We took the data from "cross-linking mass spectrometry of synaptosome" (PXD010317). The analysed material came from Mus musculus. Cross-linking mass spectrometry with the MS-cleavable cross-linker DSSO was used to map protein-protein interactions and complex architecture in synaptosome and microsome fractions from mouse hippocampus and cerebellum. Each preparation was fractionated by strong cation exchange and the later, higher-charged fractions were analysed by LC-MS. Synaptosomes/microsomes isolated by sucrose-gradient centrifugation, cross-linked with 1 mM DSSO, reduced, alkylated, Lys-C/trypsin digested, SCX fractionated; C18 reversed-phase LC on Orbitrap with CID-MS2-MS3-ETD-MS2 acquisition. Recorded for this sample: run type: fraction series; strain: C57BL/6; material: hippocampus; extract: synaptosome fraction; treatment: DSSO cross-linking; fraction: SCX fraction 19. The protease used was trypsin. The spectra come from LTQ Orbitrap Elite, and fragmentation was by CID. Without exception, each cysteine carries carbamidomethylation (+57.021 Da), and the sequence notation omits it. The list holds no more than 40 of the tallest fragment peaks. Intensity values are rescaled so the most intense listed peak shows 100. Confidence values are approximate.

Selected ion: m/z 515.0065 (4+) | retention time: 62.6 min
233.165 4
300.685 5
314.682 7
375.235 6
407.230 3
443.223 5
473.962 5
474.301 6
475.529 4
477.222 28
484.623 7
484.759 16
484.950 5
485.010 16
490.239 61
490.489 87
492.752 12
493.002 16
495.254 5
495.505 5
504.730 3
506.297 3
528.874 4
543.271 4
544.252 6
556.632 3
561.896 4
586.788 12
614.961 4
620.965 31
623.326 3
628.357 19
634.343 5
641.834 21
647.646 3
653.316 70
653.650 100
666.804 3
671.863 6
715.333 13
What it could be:
  VPFRGAPCSDAAGHQVPYK (confidence 0.99)
Calculated mass: 2055.9949 Da | Matched intensity: 73% | Bonds covered: 9 of 18 | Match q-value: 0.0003 | Taxon: Mus musculus | Neutral mass: 2055.997 Da | Residues whose order the peaks leave open: F3-A6, A11-Q15, P17-K19
Labelled peaks: 314.682 [b6^2+]; 407.230 [y3]; 443.223 [b8^2+]; 477.222 [y13^3+]; 490.239 [y18^4+]; 490.489 [y18^4+ isotope]; 506.297 [y4]; 543.271 [y10^2+]; 544.252 [b10^2+]; 586.788 [y11^2+]; 620.965 [y17^3+]; 628.357 [b6]; 653.316 [y18^3+]; 653.650 [y18^3+ isotope]; 666.804 [y12^2+]; 715.333 [y13^2+]